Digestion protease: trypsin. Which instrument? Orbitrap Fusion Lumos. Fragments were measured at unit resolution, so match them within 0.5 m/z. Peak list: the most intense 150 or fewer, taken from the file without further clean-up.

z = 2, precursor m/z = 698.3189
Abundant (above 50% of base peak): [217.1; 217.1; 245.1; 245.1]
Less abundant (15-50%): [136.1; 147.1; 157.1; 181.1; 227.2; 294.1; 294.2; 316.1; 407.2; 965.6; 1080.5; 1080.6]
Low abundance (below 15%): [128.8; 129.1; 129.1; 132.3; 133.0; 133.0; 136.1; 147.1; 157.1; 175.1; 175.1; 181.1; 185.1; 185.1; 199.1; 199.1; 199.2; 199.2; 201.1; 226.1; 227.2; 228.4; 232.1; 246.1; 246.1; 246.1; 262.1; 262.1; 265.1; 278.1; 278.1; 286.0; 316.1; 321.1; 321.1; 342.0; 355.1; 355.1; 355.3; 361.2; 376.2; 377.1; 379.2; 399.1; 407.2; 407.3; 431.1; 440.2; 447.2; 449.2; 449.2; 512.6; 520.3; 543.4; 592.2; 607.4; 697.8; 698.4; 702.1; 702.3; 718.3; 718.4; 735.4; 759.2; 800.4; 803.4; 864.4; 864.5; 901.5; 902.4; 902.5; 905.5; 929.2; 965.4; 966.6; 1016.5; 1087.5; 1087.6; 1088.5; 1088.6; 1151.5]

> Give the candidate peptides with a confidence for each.
DEADTEQSLIM[Oxidation]K, 0.99

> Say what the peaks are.
129.1 = y1-H2O | 147.1 = y1 | 217.1 = a2 | 227.2 = b2-H2O | 245.1 = b2 | 294.2 = y2 | 316.1 = b3 | 407.2 = y3 | 431.1 = b4 | 520.3 = y4 | 607.4 = y5 | 718.4 = y6-NH3 | 735.4 = y6 | 864.5 = y7 | 965.6 = y8 | 966.6 = y8+i | 1080.6 = y9 | 1151.5 = y10

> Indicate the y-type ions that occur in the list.
y1, y2, y3, y4, y5, y6, y7, y8, y9 and y10.

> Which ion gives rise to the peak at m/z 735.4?
The peak at m/z 735.4 is y6: the last 6 residues (QSLIMK), charge 1+.

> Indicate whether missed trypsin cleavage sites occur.
None present.